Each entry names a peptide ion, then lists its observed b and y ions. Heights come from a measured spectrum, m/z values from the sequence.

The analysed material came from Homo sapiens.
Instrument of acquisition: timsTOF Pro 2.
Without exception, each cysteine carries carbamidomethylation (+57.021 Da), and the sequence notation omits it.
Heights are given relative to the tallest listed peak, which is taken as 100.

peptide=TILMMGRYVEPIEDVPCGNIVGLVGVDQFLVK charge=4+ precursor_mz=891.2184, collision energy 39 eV
328.223 63 b3
402.217 73 b7++
459.264 54 b4
483.749 100 b8++
506.334 40 y4
597.804 72 b10++
634.392 74 y5
646.331 95 b11++
647.326 55 b6
749.419 57 y6
767.394 89 b13++
779.454 48 y15++
803.427 32 b7
824.907 74 b14++
848.488 45 y7
874.442 61 b15++
905.509 88 y8
907.995 99 y17++
922.968 50 b16++
957.529 63 y18++
1004.578 32 y9
1031.494 21 b18++
1065.558 29 b9
1088.515 41 b19++
1117.662 14 y10
1145.057 83 b20++
1174.683 50 y11
1184.633 98 y22++
1194.592 60 b21++
1194.601 70 b10
1223.102 62 b22++
1273.751 78 y12
1279.644 20 b23++

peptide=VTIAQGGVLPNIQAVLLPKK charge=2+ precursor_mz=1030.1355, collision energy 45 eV
314.207 18 b3
372.261 60 y3
385.245 30 b4
485.345 95 y4
513.303 36 b5
570.325 26 b6
598.429 28 y5
627.346 32 b7
697.497 11 y6
726.414 73 b8
768.534 28 y7
839.499 100 b9
896.593 25 y8
936.551 18 b10
1009.677 14 y9
1050.594 2 b11
1123.720 18 y10
1163.678 28 b12
1220.772 98 y11
1291.737 12 b13
1333.857 32 y12
1362.774 20 b14
1432.925 12 y13
1461.842 11 b15
1489.946 10 y14
1546.968 11 y15
1574.927 12 b16
1675.026 10 y16
1688.010 13 b17

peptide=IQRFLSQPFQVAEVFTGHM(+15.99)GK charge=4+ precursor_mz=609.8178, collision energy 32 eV
397.187 66 y7++
398.251 43 b3
437.251 78 b7++
446.721 80 y8++
485.777 75 b8++
488.229 56 y4
511.242 58 y9++
545.250 42 y5
545.319 54 b4
546.761 66 y10++
559.311 100 b9++
596.295 61 y11++
623.341 69 b10++
646.298 93 y6
658.404 71 b5
660.324 34 y12++
672.875 60 b11++
733.858 46 y13++
745.436 83 b6
782.385 87 y14++
793.366 89 y7
873.494 82 b7
892.435 60 y8
1021.477 36 y9
1092.514 85 y10
1117.615 75 b9
1191.583 42 y11
1466.710 57 y13

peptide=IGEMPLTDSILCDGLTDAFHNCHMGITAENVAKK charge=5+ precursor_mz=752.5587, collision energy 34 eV
275.208 97 y2
300.155 84 b3
430.745 83 y8++
431.196 65 b4
445.313 32 y4
528.249 76 b5
581.318 43 y11++
641.333 82 b6
742.380 66 b7
759.436 28 y7
855.414 61 y15++
857.407 36 b8
860.484 51 y8
928.948 47 y16++
944.439 67 b9
1021.980 47 y18++
1030.589 83 y10
1057.523 53 b10
1072.504 67 y19++
1161.630 100 y11
1170.608 33 b11
1215.070 47 y22++
1295.086 14 y23++

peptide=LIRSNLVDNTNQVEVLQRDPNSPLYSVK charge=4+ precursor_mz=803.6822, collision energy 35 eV
349.221 20 b6++
383.277 25 b3
398.756 30 b7++
456.269 20 b8++
470.309 30 b4
496.277 35 y4
502.774 27 y9++
513.291 36 b9++
563.814 100 b10++
584.351 15 b5
620.836 24 b11++
638.338 5 y11++
684.865 27 b12++
697.436 50 b6
702.367 34 y12++
706.413 7 y6
734.399 49 b13++
758.910 30 y13++
793.445 13 y7
796.504 15 b7
798.921 22 b14++
808.444 27 y14++
848.455 19 b15++
872.965 42 y15++
904.997 29 b16++
907.488 22 y8
911.531 30 b8
922.499 23 y16++
986.529 31 y17++
1004.541 6 y9
1025.574 25 b9
1043.550 39 y18++
1094.074 30 y19++
1104.590 12 b19++
1126.621 29 b10
1151.095 21 y20++
1208.609 22 y21++
1210.138 12 b21++
1240.664 15 b11
1403.728 3 y12
1483.770 11 b26++

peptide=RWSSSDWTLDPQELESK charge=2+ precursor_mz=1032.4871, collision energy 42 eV
476.271 74 y4
605.314 76 y5
719.311 100 b6
830.425 70 y7
1159.584 55 y10
1234.549 90 b10